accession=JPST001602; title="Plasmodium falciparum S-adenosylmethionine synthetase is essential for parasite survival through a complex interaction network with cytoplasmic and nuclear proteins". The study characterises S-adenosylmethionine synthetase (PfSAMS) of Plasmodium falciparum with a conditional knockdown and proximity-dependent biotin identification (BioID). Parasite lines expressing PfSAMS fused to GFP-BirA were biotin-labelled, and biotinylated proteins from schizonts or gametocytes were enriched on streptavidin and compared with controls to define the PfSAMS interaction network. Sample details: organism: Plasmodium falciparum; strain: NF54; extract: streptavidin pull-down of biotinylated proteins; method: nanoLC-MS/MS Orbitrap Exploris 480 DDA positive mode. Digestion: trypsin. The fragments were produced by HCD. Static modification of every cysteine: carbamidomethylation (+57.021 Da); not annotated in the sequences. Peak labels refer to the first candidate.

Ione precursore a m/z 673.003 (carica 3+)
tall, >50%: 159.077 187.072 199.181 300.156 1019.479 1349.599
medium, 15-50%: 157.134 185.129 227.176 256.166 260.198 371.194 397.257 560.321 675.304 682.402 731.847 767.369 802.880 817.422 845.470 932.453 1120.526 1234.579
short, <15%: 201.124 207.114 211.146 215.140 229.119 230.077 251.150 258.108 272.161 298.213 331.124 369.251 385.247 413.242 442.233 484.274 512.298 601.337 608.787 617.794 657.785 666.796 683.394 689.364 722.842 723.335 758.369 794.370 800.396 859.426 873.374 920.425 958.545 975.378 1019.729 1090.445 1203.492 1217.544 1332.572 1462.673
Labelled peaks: 300.16 b3 | 187.07 b2 | 1019.48 y8 | 1349.60 y11 | 159.08 a2 | 199.18 int II-CO | 1120.53 y9 | 185.13 int IA | 256.17 int IAA | 157.13 int IA-CO | 1234.58 y10 | 397.26 y3 | 560.32 y4 | 371.19 int AALD | 802.88 y14^2+ | 260.20 y2 | 932.45 y7 | 731.85 y12^2+ | 227.18 int II | 817.42 y6 | 675.30 y11^2+ | 767.37 y13^2+ | 272.16 a3 | 229.12 int LD | 666.80 y11-NH3^2+ | 1462.67 y12 | 1332.57 y11-NH3 | 689.36 y5 | 723.34 y12-NH3^2+ | 1217.54 y10-NH3 | 298.21 int IIA | 331.12 int DNT | 258.11 int QE | 484.27 b5 | 201.12 int LD-CO | 251.15 int HI | 413.24 b4 | 617.79 y10^2+ | 608.79 y10-H2O^2+ | 859.43 y15^2+ | 794.37 y14-NH3^2+ | 369.25 int IIAA | 758.37 y13-H2O^2+ | 722.84 y12-H2O^2+ | 800.40 y6-NH3 | 230.08 int DN | 385.25 a4
Suggested sequence: GEIIAALDNTSDQEYHIK
ID confidence: 0.99
Also possible: nothing close
Formula: C87H137N23O32 | Calculated mass: 2015.9800 Da | Intensity explained: 88% | Measured neutral mass: 2015.987 Da | Residues the ladder does not order: G1-E2, I17-K18